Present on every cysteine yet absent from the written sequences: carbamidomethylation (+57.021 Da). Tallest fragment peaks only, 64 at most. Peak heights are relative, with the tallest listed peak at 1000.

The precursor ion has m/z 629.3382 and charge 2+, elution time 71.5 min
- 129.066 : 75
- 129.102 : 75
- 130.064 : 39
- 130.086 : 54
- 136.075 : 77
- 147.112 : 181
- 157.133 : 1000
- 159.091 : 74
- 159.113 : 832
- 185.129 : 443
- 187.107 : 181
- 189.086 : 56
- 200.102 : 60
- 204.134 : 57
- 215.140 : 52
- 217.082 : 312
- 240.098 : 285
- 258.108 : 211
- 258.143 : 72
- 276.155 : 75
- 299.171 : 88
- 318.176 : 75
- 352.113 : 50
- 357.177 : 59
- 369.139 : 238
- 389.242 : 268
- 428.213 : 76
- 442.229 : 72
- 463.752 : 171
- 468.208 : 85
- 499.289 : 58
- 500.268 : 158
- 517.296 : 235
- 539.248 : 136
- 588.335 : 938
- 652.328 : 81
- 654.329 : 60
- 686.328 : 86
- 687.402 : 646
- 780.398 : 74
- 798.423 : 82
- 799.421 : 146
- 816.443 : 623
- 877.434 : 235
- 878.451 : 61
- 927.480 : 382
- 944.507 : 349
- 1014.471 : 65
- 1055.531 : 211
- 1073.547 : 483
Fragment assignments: 147.112 [y1 +K] | 276.155 [y2 +E] | 389.242 [y3 +L] | 517.296 [y4 +Q] | 588.335 [y5 +A] | 687.402 [y6 +V] | 816.443 [y7 +E] | 944.507 [y8 +Q] | 1073.547 [y9 +E] | 185.129 [b2 +AL] | 442.229 [b4 +EQ] | 129.102 [y1-H2O] | 130.086 [y1-NH3] | 258.143 [y2-H2O] | 499.289 [y4-H2O] | 500.268 [y4-NH3] | 798.423 [y7-H2O] | 799.421 [y7-NH3] | 927.480 [y8-NH3] | 463.752 [y8-H2O²⁺] | 1055.531 [y9-H2O] | 652.328 [b6-H2O] | 157.133 [a2] | 200.102 [internal AQ] | 240.098 [internal EQ-H2O] | 258.108 [internal EQ] | 299.171 [internal VAQ] | 357.177 [internal QEV] | 428.213 [internal QEVA]
Match: ALEQEVAQLEK (0.99)
PTMs: none
Mass error: +0.5 ppm
Backbone bonds with an ion: 9 of 10
From protein: Protein Daple (CCDC88C, Q9P219)
Protein's organism: Homo sapiens
Order taken from the database: A1-L2

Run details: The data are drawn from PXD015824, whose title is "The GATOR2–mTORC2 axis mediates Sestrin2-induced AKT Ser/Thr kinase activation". Organism: Homo sapiens. Sample conditions: strain: HepG2; material: cell lysate; extract: anti-Flag pull-down; time: 24 h after adenovirus. Digestion enzyme: trypsin. Instrument: Orbitrap Fusion, HCD.